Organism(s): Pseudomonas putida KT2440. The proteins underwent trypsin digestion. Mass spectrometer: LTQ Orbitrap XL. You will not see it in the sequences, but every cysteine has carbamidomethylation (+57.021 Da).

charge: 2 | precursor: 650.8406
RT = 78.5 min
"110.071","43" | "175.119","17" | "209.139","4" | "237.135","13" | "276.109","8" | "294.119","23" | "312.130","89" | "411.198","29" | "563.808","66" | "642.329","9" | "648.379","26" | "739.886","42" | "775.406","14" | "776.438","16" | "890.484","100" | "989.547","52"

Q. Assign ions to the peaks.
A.
890.48 → y8
312.13 → b3
563.81 → y10++
989.55 → y9
110.07 → Imm-H
411.20 → b4
648.38 → y6
294.12 → b3-H2O
175.12 → y1
776.44 → y7
237.14 → int. HV
642.33 → precursor-NH3++
209.14 → int. HV-CO

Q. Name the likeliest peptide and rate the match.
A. SSHVNQGGFVLR (99%)

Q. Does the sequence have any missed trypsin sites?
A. The peptide contains none.